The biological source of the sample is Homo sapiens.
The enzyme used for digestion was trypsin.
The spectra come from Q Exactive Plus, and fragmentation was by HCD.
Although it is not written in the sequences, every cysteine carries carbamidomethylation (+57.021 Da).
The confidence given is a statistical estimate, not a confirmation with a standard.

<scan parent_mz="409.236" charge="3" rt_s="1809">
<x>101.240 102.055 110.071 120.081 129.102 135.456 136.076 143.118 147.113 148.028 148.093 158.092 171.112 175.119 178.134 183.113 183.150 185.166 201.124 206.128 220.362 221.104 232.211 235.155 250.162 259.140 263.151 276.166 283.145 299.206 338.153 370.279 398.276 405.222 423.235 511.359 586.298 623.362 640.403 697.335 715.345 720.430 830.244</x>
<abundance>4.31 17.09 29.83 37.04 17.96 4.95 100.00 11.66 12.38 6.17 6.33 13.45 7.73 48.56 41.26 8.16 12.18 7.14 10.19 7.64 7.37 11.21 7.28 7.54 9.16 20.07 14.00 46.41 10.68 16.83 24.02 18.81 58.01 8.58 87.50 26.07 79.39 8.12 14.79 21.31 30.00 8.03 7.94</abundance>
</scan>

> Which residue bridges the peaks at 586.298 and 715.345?
Gap of 129.047 observed, consistent with residue mass 129.043 for glutamate (E).

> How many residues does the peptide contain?
The peptide is 10 residues long.

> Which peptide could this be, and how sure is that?
KAVVLEYFTR (99%)

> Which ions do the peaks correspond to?
102.06 E immonium | 120.08 F immonium | 136.08 Y immonium | 143.12 AV-CO internal | 158.09 y1-NH3 | 171.11 AV internal | 175.12 y1 | 183.11 b2-NH3 | 259.14 y2-NH3 | 276.17 y2 | 299.21 b3 | 370.28 a4 | 398.28 b4 | 405.22 y3-H2O | 423.24 y3 | 511.36 b5 | 586.30 y4 | 640.40 b6 | 697.34 y5-H2O | 715.35 y5

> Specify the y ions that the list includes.
y1, y2, y3, y4 and y5.